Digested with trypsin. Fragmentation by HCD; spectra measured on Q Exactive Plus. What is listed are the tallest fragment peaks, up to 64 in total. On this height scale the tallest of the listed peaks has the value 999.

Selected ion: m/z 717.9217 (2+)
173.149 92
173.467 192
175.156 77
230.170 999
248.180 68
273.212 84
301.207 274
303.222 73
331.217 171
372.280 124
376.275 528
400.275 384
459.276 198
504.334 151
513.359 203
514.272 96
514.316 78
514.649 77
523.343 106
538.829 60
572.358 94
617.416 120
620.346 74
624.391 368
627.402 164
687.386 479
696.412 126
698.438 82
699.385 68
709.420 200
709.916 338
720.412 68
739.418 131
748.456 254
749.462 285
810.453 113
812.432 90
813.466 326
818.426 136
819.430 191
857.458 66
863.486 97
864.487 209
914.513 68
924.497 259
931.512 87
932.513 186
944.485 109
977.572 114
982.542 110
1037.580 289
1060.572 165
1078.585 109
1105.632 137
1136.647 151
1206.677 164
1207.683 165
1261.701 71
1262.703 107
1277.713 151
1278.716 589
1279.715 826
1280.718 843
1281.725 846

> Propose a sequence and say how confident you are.
(+229.16)-TQLDMLQK(+229.16) (confidence 0.99)

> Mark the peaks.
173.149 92 ?
173.467 192 ?
175.156 77 ?
230.170 999 intact tag
248.180 68 ?
273.212 84 ?
301.207 274 ?
303.222 73 a1+
331.217 171 b1+
372.280 124 ?
376.275 528 y1+
400.275 384 ?
459.276 198 b2+
504.334 151 y2+
513.359 203 ?
514.272 96 ?
514.316 78 ?
514.649 77 ?
523.343 106 ?
538.829 60 ?
572.358 94 b3+
617.416 120 y3+
620.346 74 ?
624.391 368 ?
627.402 164 ?
687.386 479 b4+
696.412 126 ?
698.438 82 ?
699.385 68 ?
709.420 200 ?
709.916 338 ?
720.412 68 ?
739.418 131 ?
748.456 254 y4+
749.462 285 ?
810.453 113 ?
812.432 90 ?
813.466 326 ?
818.426 136 b5+
819.430 191 ?
857.458 66 ?
863.486 97 y5+
864.487 209 ?
914.513 68 ?
924.497 259 ?
931.512 87 b6+
932.513 186 ?
944.485 109 ?
977.572 114 ?
982.542 110 ?
1037.580 289 ?
1060.572 165 ?
1078.585 109 ?
1105.632 137 ?
1136.647 151 ?
1206.677 164 ?
1207.683 165 ?
1261.701 71 ?
1262.703 107 ?
1277.713 151 ?
1278.716 589 ?
1279.715 826 ?
1280.718 843 ?
1281.725 846 ?

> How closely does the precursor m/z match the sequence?
The calculated m/z equals 717.9232; accordingly, the error equals -2.0 ppm.